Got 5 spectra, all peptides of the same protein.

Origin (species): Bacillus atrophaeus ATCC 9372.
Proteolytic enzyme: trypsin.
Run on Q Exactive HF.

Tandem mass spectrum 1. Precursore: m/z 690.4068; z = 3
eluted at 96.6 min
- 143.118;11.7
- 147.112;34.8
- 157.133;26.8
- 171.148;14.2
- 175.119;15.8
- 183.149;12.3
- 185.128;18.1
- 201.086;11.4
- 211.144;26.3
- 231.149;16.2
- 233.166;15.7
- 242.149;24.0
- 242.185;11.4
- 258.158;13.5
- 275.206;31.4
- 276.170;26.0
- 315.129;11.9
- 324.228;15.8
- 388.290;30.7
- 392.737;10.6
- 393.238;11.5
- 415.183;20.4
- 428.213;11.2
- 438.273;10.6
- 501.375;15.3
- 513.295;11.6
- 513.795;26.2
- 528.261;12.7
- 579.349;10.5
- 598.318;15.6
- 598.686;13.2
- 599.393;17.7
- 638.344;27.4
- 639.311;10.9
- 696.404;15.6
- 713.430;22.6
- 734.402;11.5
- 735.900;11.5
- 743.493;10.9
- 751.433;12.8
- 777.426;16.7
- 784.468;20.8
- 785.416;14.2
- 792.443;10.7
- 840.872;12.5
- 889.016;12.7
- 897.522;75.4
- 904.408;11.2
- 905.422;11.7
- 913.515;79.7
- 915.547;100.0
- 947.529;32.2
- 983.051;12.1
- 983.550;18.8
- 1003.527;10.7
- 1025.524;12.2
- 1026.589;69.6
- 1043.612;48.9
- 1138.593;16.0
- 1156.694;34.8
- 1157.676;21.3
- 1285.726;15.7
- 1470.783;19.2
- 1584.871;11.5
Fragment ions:
ion	m/z
y1	147.112
y2	275.206
y3	388.290
y4	501.375
y6	743.493
y8	915.547
y9	1043.612
y10	1156.694
y11	1285.726
y13++	735.900
y14++	792.443
y16++	897.522
y16+++	598.686
b2	276.170
b5	599.393
b6	713.430
b7	784.468
b7++	392.737
b8	913.515
b9	1026.589
b9++	513.795
y9-H2O++	513.295
b2-H2O	258.158
b6-NH3	696.404
b16-H2O++	889.016
int PL-CO	183.149
int AE	201.086
int PL	211.144
int IQ	242.149
int IK	242.185
int NAE	315.129
int PLL	324.228
int GDEL	415.183
int LNAE	428.213
int PLLN	438.273
int PLLNAE	638.344
Proposed peptide: KFPLLNAEIQGDELIIKK (0.99)

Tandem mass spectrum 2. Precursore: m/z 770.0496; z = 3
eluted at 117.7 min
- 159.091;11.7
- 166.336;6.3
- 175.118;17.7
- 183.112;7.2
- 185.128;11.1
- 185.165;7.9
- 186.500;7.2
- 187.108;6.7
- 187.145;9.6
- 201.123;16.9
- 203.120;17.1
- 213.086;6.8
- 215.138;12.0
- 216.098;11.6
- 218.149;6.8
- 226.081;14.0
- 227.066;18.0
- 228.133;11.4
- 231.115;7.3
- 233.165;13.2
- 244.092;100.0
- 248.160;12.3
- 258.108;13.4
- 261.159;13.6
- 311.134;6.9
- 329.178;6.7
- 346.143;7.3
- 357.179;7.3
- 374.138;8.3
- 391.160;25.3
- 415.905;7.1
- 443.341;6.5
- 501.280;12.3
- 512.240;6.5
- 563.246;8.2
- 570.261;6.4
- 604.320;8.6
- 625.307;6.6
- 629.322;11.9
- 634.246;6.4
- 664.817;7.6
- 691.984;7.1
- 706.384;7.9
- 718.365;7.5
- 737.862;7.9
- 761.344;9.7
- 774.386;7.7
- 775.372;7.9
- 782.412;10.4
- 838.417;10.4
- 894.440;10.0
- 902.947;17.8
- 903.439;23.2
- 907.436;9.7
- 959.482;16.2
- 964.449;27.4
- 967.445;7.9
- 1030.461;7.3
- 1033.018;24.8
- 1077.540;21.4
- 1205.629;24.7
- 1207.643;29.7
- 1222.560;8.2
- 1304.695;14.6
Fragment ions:
ion	m/z
y2	248.160
y5	629.322
y7	907.436
y8	964.449
y9	1077.540
y10	1205.629
y11	1304.695
y13++	774.386
y14++	838.417
y15++	902.947
y16++	959.482
y17++	1033.018
b2	244.092
b3	391.160
b6	761.344
y15-NH3++	894.440
b2-H2O	226.081
b2-NH3	227.066
b3-NH3	374.138
a2	216.098
int FL-CO	233.165
int EQ	258.108
int FL	261.159
Proposed peptide: DQFLEQNEVKLGFMSFFTK (0.99)

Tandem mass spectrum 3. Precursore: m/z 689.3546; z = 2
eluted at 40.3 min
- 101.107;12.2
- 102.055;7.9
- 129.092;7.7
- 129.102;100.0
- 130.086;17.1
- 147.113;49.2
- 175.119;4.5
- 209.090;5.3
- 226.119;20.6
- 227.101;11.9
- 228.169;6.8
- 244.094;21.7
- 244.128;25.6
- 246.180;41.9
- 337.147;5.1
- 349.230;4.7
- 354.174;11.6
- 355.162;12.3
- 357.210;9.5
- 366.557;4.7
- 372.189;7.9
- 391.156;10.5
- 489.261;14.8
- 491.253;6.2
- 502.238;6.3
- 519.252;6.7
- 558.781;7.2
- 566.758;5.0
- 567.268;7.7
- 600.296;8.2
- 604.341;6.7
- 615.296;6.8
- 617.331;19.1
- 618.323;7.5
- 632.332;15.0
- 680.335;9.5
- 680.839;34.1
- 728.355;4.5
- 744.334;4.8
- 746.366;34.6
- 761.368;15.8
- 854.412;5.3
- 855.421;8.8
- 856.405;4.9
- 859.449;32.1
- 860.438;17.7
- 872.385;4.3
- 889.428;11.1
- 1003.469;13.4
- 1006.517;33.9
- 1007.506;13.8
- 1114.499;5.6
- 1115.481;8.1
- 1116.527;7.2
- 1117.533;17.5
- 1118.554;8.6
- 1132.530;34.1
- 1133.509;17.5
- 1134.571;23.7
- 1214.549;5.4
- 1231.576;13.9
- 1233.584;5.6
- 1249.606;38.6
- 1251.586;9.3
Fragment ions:
ion	m/z
y1	147.113
y2	246.180
y4	489.261
y5	617.331
y6	746.366
y7	859.449
y8	1006.517
y9	1134.571
y10	1249.606
b2	244.128
b3	372.189
b4	519.252
b5	632.332
b6	761.368
b7	889.428
b8	1003.469
b8++	502.238
b9	1132.530
b9++	566.758
b10	1231.576
y1-H2O	129.102
y1-NH3	130.086
y2-H2O	228.169
y3-H2O	357.210
y5-NH3	600.296
y6-H2O	728.355
y9-NH3	1117.533
y9-H2O++	558.781
b2-H2O	226.119
b2-NH3	227.101
b3-H2O	354.174
b3-NH3	355.162
b9-H2O	1114.499
b9-NH3	1115.481
b10-NH3	1214.549
a1	101.107
a5	604.341
precursor-H2O++	680.335
precursor-NH3++	680.839
int DQF	391.156
Imm-E	102.055
Proposed peptide: KDQFLEQNEVK (0.99)

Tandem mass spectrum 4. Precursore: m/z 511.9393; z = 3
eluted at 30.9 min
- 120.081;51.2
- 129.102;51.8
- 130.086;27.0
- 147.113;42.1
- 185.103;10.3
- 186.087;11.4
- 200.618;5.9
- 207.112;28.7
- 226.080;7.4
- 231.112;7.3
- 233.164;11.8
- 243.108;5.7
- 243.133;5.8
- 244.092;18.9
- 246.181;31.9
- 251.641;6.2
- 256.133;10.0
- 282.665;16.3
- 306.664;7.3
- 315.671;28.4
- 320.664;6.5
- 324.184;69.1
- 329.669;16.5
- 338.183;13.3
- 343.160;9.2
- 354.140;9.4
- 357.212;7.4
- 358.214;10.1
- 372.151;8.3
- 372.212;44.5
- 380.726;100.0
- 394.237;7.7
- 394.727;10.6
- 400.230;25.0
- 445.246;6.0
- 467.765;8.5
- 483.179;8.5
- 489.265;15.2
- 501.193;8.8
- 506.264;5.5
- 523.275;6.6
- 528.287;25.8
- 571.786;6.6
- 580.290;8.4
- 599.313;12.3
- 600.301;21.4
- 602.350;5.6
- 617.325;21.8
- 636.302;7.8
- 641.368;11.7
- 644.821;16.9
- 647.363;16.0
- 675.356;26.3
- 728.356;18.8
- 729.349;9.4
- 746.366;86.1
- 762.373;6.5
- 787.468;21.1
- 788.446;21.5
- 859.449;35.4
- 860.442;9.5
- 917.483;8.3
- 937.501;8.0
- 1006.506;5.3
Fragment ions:
ion	m/z
y1	147.113
y2	246.181
y4	489.265
y5	617.325
y6	746.366
y7	859.449
b3	400.230
b3++	200.618
b4	528.287
b5	675.356
b5++	338.183
b6	788.446
b6++	394.727
b7	917.483
b8++	523.275
b9++	580.290
b10++	644.821
y1-H2O	129.102
y1-NH3	130.086
y3-H2O	357.212
y5-H2O	599.313
y5-NH3	600.301
y6-H2O	728.356
y6-NH3	729.349
b4-NH3++	256.133
b5-NH3++	329.669
b9-NH3++	571.786
b10-NH3++	636.302
a5	647.363
precursor-NH3+++	506.264
int QN	243.108
int LE	243.133
int DQ	244.092
int NEV	343.160
int EQN-H2O	354.140
int EQN	372.151
int EQNE	501.193
Imm-F	120.081
Proposed peptide: RKDQFLEQNEVK (0.99)

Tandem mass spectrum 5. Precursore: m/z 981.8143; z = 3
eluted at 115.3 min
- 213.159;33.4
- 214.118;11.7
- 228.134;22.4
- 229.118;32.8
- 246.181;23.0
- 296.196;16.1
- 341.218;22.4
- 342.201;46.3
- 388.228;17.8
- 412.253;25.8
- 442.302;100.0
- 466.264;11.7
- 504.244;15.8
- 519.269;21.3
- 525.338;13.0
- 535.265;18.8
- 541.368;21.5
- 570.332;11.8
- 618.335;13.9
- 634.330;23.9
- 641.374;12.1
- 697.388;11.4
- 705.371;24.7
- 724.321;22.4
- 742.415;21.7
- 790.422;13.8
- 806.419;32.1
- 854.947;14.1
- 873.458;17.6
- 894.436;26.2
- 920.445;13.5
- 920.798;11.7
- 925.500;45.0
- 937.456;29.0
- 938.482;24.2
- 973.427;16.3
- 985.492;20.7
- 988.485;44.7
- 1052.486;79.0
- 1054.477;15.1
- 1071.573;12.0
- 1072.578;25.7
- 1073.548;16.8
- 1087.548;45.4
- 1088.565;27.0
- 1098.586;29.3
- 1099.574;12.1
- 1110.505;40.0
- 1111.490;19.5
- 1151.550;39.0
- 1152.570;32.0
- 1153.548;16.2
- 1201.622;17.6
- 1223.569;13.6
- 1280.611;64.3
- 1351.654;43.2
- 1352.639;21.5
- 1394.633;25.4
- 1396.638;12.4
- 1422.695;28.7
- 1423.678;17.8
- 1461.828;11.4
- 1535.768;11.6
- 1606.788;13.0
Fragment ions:
ion	m/z
y3	388.228
y4	535.265
y5	634.330
y6	705.371
y7	806.419
y8	937.456
y9	1052.486
y10	1151.550
y11	1280.611
y12	1394.633
b2	213.159
b3	342.201
b6	697.388
b10	1087.548
y5-CH4SO	570.332
y6-CH4SO	641.374
y7-CH4SO	742.415
y8-CH4SO	873.458
y9-CH4SO	988.485
b9-H2O	938.482
Proposed peptide: LVEVQQTSAMLTTFNEVDMTAVM(+15.99)NVR (0.95)

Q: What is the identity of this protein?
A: Dihydrolipoyllysine-residue succinyltransferase component of 2-oxoglutarate dehydrogenase complex (BATR1942_08350, A0ABM5LXY8).

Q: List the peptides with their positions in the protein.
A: LVEVQQTSAMLTTFNEVDMTAVMNVR (203-228), RKDQFLEQNEVK (231-242), KDQFLEQNEVK (232-242), DQFLEQNEVKLGFMSFFTK (233-251), KFPLLNAEIQGDELIIKK (259-276).

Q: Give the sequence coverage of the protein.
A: Residue count: 65 covered of 417 total (16%).